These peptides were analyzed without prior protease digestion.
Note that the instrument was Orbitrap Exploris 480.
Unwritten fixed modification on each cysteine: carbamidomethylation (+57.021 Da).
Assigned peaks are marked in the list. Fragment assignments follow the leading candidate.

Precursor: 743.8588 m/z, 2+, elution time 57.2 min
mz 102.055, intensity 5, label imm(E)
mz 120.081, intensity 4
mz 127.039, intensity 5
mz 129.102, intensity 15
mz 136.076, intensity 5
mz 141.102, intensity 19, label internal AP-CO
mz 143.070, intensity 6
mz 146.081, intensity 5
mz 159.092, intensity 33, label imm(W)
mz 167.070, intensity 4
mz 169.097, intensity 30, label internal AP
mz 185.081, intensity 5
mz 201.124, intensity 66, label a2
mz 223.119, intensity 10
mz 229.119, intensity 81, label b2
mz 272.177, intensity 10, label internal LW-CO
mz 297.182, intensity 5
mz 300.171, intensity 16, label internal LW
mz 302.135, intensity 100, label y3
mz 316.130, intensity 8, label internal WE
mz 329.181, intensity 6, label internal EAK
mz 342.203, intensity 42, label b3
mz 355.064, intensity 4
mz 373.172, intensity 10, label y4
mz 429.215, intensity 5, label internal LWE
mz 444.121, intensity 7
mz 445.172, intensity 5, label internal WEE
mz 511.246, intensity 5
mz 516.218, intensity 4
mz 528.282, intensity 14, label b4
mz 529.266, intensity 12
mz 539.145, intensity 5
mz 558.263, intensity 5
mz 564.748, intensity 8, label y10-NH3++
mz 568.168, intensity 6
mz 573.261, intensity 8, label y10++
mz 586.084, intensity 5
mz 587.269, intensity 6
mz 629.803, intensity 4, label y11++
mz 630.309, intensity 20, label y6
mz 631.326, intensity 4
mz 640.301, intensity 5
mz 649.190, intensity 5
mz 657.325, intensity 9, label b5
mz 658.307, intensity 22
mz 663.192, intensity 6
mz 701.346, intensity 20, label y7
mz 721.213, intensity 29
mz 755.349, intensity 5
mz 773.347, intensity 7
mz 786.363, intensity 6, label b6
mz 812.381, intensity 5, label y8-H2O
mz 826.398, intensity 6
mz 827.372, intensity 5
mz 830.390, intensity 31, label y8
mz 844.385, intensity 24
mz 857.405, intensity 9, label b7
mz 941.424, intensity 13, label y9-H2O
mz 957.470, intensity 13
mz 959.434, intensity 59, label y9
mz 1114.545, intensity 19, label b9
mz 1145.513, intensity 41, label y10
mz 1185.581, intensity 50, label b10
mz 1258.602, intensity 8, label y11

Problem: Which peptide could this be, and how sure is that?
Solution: DILWEEAKEAPAD (99%)

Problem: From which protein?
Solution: Appetite-regulating hormone (GHRL, Q9UBU3), residues 104 to 116.

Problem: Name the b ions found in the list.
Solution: b2, b3, b4, b5, b6, b7, b9 and b10.

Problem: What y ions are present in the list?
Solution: y3, y4, y6, y7, y8, y9, y10 and y11.